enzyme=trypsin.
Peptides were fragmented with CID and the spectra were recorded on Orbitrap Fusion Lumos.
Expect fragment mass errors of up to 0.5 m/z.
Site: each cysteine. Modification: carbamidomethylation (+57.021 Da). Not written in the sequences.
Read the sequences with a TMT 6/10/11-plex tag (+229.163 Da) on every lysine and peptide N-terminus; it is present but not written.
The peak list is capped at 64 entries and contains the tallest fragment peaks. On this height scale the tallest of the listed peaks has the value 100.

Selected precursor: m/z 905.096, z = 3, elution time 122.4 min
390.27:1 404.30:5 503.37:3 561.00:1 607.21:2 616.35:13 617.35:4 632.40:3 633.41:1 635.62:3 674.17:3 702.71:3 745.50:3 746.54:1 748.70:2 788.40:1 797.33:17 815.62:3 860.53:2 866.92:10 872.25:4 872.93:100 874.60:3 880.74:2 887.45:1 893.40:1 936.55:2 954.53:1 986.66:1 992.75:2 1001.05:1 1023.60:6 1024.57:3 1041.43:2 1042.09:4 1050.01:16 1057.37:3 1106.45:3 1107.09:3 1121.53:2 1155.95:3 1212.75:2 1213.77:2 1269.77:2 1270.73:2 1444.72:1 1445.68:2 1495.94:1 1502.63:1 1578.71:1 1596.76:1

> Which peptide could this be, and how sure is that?
CPEPPSGS[+79.9663]PPEGPEIQLEVTQR
Estimated confidence: fairly confident, 90%
Other contenders: CPEPPS[+79.9663]GSPPEGPEIQLEVTQR - doubtful, 5%
Same sequence; the site is what is uncertain.

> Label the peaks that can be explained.
mz,ion
390.27,b1
404.30,y3
503.37,y4
616.35,b3
617.35,b3 isotope
632.40,y5
633.41,y5 isotope
635.62,y11++
674.17,b11-H3PO4++
745.50,y6
746.54,y6 isotope
797.33,y14++
815.62,b14-H3PO4++
872.93,parent-H3PO4+++
954.53,b7
986.66,y8
1023.60,b8-H3PO4
1024.57,b8-H3PO4 isotope
1057.37,b18-H3PO4++
1121.53,b8
1212.75,y10
1213.77,y10 isotope
1269.77,y11
1444.72,b11

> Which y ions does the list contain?
y3, y4, y5, y6, y8, y10, y11 and y14.

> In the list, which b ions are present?
b1, b3, b7, b8 and b11.